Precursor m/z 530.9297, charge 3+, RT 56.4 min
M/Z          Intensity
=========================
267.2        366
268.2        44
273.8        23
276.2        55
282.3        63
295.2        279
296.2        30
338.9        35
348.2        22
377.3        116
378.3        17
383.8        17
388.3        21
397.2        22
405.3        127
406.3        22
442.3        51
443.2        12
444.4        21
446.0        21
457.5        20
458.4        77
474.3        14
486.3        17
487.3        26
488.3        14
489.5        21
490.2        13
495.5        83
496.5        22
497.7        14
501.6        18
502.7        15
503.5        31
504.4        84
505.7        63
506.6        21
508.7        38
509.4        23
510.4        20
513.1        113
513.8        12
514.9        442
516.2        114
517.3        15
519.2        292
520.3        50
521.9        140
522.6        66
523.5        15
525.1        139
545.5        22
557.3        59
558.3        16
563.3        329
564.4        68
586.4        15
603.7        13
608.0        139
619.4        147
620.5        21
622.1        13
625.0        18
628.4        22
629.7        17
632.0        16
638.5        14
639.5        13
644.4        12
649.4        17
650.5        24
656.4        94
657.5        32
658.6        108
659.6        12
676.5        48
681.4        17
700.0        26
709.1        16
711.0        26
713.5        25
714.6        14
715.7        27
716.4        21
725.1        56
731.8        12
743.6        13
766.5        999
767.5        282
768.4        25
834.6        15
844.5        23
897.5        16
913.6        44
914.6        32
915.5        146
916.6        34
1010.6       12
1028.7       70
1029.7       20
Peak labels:
276.2,y2
377.3,y3
378.3,y3 13C
503.5,y8²⁺
514.9,b11²⁺
525.1,precursor-H2O³⁺
563.3,y4
564.4,y4 13C
608.0,b12²⁺
658.6,b13²⁺
676.5,y5
725.1,y13²⁺
844.5,b9
915.5,b10
916.6,b10 13C
1028.7,b11
1029.7,b11 13C
Best match: AASLDGAEEALWTTR [high, 99%]
Molecular formula: C68H107N19O25
Monoisotopic mass: 1589.7686 Da
Precursor mass error: -0.8 ppm
Share of listed intensity explained: 28%
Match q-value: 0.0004
Protein: Long-chain-fatty-acid--CoA ligase ACSBG1 (Acsbg1, Q99PU5)
Taxon: Mus musculus
Precursor neutral mass: 1589.767 Da

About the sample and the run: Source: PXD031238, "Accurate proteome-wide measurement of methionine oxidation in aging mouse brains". Material from Mus musculus was analysed. Sample details: strain: C57BL/6; material: brain cortex. Digestion: trypsin. Peptides were fragmented with CID and the spectra were recorded on Orbitrap Fusion Lumos. Fragment tolerance: 0.5 m/z.